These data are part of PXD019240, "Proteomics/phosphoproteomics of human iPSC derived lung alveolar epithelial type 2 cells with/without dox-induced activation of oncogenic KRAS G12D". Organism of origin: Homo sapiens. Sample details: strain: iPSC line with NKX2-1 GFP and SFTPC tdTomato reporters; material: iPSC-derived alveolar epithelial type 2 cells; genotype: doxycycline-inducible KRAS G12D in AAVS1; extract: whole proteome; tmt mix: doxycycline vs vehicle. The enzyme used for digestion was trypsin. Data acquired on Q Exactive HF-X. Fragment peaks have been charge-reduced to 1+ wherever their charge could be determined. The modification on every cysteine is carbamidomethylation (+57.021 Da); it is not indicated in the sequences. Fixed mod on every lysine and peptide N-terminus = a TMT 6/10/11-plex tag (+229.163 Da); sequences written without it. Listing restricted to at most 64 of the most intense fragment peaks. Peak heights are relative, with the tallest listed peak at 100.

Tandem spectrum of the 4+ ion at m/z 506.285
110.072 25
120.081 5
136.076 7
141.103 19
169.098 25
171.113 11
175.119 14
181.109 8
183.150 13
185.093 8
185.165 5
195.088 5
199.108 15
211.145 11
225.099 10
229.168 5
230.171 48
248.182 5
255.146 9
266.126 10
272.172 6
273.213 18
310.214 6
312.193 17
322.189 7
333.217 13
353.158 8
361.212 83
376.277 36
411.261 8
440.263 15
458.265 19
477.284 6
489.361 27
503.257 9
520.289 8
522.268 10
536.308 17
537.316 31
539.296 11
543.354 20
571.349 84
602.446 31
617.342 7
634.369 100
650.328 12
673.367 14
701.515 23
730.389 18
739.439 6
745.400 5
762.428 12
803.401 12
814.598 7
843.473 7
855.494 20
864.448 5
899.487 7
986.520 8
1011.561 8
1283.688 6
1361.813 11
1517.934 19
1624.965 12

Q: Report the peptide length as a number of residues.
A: Residue count: 17.

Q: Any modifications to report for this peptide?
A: None to report.

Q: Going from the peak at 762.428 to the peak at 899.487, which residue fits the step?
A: Gap 137.059: histidine (H), residue mass 137.059.

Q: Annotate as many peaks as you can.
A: 175.119 is y1; 272.172 is y2; 440.263 is y4; 537.316 is y5; 634.369 is y6; 762.428 is y7; 899.487 is y8; 986.520 is y9; 1283.688 is y12; 361.212 is b1; 458.265 is b2; 571.349 is b3; 739.439 is b5; 255.146 is y2-NH3; 520.289 is y5-NH3; 617.342 is y6-NH3; 745.400 is y7-NH3; 333.217 is a1; 543.354 is a3; 1011.561 is precursor 2+; 141.103 is internal PA-CO; 169.098 is internal PA; 183.150 is internal PL-CO; 185.093 is internal PS; 211.145 is internal PL; 225.099 is internal SH; 266.126 is internal HQ; 353.158 is internal SHQ; 522.268 is internal PSLSH; 650.328 is internal PSLSHQ; 110.072 is H immonium; 230.171 is tag ion

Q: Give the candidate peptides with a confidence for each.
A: MPLPAPSLSHQPPPAPR [confident]

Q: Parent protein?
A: YLP motif-containing protein 1 (YLPM1, P49750), residues 1793 to 1809.

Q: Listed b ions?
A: b1, b2, b3 and b5.